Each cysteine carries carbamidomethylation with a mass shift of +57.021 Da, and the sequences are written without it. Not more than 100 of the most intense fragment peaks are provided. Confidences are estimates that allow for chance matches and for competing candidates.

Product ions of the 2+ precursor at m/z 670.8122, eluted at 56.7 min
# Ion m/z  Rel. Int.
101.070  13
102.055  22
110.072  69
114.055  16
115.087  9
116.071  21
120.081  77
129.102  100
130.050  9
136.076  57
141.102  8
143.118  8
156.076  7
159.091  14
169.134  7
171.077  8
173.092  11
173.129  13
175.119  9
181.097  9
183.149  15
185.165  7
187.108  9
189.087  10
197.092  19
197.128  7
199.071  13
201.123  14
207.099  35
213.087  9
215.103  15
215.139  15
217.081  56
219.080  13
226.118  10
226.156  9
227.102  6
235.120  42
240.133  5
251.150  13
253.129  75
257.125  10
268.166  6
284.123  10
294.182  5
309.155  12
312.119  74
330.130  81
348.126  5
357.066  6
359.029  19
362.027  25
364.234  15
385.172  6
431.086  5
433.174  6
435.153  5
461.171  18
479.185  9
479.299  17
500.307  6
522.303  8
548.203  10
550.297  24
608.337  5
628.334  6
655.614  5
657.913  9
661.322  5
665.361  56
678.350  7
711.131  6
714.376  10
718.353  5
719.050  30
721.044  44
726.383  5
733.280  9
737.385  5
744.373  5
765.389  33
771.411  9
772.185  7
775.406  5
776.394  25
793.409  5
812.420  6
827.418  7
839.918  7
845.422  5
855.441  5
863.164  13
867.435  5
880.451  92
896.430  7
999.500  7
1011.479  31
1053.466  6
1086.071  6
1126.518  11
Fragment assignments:
imm(Q)	101.070
imm(E)	102.055
imm(H)	110.072
b1	114.055
y1	116.071
a2	187.108
b2-H2O	197.092
b2	215.103
y2-H2O	235.120
y2	253.129
b3-H2O	312.119
b3	330.130
int(LIH)	364.234
a4	433.174
int(TDMS)	435.153
b4	461.171
y4	479.299
b5	548.203
y5	608.337
y6	665.361
b7	733.280
y7-H2O	775.406
y7-NH3	776.394
y7	793.409
y8	880.451
y9	1011.479
y10	1126.518
Interpretation: [Acetyl]-ATDMSQGELIHP (99%)
Calculated monoisotopic mass: 1339.6078 Da
Precursor mass error: +1.5 ppm
Intensity explained: 43%
Backbone bonds with an ion: 10 of 11
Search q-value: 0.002
Protein match: Heterochromatin protein 1-binding protein 3 (Hp1bp3, Q3TEA8)
Location: 2-13
Observed mass: 1339.610 Da

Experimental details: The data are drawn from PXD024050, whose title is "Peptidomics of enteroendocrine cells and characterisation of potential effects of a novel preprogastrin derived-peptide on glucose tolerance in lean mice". Material from Mus musculus was analysed. FACS-sorted cells or tissue homogenised in 6 M guanidine HCl, 80% acetonitrile precipitation, HLB µElution SPE, reduction and alkylation; nano-flow LC-MS/MS on Q Exactive Plus, data-dependent acquisition, PEAKS identification. No protease was used to prepare these peptides.